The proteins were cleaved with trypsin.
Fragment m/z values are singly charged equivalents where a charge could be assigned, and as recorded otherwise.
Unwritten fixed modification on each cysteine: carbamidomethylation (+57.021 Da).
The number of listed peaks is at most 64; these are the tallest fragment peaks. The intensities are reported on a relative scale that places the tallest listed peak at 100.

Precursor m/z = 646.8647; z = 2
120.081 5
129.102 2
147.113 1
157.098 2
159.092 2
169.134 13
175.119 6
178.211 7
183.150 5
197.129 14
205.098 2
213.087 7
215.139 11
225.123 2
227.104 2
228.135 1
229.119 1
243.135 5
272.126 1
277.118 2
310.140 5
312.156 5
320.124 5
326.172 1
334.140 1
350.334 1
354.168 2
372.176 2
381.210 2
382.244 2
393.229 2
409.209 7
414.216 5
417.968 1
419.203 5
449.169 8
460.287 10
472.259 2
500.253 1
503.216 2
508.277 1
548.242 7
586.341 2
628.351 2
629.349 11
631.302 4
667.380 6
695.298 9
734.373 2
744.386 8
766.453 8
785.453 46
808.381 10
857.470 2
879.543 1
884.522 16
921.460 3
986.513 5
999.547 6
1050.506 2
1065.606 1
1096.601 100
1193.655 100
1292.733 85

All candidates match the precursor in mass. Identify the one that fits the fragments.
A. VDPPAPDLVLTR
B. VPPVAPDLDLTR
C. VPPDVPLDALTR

Answer: C (VPPDVPLDALTR). Matched b and y ions stand at 5 for A, 5 for B and 11 for C.

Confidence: confident, 99%
Assignments:
175.119 → y1
460.287 → y4
785.453 → y7
393.229 → y7^2
884.522 → y8
999.547 → y9
1096.601 → y10
1193.655 → y11
197.129 → b2
409.209 → b4
508.277 → b5
169.134 → a2
213.087 → PD internal
215.139 → LT internal
229.119 → LD internal
310.140 → PPD internal
312.156 → PDV internal
326.172 → PLD internal